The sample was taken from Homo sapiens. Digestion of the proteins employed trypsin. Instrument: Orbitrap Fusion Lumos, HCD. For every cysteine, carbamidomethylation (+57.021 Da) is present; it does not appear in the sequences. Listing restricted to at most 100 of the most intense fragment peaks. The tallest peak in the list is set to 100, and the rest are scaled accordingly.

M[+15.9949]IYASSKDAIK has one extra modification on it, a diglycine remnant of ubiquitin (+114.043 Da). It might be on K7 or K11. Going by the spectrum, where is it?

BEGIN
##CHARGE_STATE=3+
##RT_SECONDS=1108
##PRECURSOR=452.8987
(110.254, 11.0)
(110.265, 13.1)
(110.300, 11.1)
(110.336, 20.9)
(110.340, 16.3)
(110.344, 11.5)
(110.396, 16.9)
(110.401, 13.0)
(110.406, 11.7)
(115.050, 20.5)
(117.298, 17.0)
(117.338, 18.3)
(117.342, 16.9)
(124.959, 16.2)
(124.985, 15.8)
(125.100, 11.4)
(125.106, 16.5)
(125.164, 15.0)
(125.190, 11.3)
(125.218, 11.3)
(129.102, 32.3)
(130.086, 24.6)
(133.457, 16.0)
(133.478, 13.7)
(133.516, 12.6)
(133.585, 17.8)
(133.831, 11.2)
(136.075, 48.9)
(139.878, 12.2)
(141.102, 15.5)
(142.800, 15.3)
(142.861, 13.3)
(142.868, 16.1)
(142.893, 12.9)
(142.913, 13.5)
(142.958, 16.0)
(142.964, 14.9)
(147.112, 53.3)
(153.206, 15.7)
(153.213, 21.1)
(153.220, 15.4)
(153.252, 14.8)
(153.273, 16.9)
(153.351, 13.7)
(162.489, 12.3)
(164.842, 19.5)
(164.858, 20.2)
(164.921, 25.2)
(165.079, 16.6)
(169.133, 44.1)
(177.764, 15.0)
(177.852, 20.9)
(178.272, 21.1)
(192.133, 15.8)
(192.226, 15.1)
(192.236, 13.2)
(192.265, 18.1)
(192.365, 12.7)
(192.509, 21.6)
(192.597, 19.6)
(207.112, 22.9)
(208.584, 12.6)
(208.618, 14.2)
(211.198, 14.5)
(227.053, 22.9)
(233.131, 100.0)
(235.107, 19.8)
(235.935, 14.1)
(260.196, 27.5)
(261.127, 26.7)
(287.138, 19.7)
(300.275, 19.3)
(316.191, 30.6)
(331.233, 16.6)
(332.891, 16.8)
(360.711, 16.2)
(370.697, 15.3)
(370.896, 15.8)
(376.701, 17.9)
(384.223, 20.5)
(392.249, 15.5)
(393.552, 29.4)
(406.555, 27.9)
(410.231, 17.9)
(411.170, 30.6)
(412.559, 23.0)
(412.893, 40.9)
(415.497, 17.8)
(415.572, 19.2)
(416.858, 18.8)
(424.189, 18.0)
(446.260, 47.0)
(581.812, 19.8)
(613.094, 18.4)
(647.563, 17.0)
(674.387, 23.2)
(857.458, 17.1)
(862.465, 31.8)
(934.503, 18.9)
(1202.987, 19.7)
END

Judged by y1 at 147.112, y2 at 260.196 and y4 at 446.260, the fit is to K7 and not to K11. Answer: K7 (M[+15.9949]IYASSK[+114.0429]DAIK).

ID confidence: 99%
Assignments: 147.112 (y1), 260.196 (y2), 331.233 (y3), 446.260 (y4), 862.465 (y7), 261.127 (b2), 424.189 (b3), 129.102 (y1-H2O), 130.086 (y1-NH3), 233.131 (a2), 136.075 (imm Y)